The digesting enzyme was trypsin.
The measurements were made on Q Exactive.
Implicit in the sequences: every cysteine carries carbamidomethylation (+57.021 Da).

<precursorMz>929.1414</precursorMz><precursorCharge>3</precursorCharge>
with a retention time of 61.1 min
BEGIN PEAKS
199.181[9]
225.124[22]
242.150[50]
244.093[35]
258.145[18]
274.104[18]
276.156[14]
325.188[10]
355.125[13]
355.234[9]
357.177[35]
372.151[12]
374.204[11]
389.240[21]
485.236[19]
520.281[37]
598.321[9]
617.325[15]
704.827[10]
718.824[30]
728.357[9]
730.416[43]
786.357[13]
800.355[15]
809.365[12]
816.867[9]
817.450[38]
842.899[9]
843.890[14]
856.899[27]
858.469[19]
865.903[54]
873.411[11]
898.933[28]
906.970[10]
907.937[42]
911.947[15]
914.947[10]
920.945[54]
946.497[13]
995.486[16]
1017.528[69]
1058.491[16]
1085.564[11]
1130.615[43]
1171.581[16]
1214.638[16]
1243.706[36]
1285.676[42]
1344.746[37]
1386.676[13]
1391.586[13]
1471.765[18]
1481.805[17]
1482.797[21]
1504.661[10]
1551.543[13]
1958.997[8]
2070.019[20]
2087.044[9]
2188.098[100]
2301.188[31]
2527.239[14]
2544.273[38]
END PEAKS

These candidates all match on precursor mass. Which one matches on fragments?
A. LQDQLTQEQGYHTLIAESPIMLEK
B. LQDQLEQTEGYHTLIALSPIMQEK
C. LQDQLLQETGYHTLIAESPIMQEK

A, which is LQDQLTQEQGYHTLIAESPIMLEK.

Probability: 0.99
Fragment matches: 225.12 b2-17; 242.15 b2; 244.09 int QD; 258.15 y2-18; 276.16 y2; 357.18 b3; 372.15 int QDQ; 389.24 y3; 485.24 b4; 520.28 y4; 598.32 b5; 730.42 y6; 817.45 y7; 906.97 y16-17^2+; 911.95 b16-17^2+; 946.50 y8; 1017.53 y9; 1130.62 y10; 1243.71 y11; 1344.75 y12; 1481.81 y13; 1482.80 y13 13C; 1959.00 y17; 2070.02 y18-17; 2087.04 y18; 2188.10 y19; 2301.19 y20; 2527.24 y22-17; 2544.27 y22